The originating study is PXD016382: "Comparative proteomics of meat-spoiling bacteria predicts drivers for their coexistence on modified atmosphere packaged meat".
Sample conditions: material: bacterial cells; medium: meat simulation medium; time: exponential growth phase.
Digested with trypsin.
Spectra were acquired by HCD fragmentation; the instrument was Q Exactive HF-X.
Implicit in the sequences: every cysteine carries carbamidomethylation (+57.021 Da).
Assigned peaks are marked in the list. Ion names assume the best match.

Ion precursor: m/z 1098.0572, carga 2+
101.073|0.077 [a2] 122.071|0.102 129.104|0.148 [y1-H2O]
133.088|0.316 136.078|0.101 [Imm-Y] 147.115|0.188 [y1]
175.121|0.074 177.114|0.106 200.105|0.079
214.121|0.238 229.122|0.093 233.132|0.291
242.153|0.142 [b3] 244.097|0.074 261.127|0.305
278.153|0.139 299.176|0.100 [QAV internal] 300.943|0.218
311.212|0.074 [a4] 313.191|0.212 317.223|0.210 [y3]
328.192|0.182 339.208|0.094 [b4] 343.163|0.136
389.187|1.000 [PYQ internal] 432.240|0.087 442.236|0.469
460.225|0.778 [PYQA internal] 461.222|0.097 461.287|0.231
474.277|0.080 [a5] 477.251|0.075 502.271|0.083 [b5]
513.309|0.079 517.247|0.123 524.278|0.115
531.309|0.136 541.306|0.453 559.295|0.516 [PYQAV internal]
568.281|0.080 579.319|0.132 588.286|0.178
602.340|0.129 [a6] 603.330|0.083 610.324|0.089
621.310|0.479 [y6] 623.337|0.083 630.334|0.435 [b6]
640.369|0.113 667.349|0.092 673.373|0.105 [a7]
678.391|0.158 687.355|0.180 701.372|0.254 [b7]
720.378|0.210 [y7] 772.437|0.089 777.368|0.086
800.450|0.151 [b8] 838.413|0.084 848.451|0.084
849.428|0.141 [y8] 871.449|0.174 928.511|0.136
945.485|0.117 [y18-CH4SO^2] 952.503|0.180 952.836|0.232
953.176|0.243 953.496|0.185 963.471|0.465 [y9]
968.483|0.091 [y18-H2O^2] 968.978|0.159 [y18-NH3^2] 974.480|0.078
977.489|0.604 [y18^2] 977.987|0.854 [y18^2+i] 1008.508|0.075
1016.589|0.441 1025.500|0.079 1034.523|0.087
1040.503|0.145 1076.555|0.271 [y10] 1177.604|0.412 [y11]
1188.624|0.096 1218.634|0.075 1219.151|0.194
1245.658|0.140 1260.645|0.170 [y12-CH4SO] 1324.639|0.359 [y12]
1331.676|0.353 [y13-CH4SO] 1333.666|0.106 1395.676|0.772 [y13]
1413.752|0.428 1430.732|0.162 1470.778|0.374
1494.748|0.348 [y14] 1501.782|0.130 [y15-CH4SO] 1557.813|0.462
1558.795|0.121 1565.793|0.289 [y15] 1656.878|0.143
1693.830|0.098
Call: AGIPYQAVAM(ox)TINEVCGSGLK (0.99)
Modified residues: oxidation on M10 | Molecular formula: C94H155N25O31S2 | Calculated mass: 2194.0762 Da | Precursor error: +10.8 ppm | Intensity explained: 51% | Source protein: acetyl-CoA C-acetyltransferase (RAK27_11095, A0AAW9K0D9) | Protein positions: 73-93 | Protein's organism: Carnobacterium maltaromaticum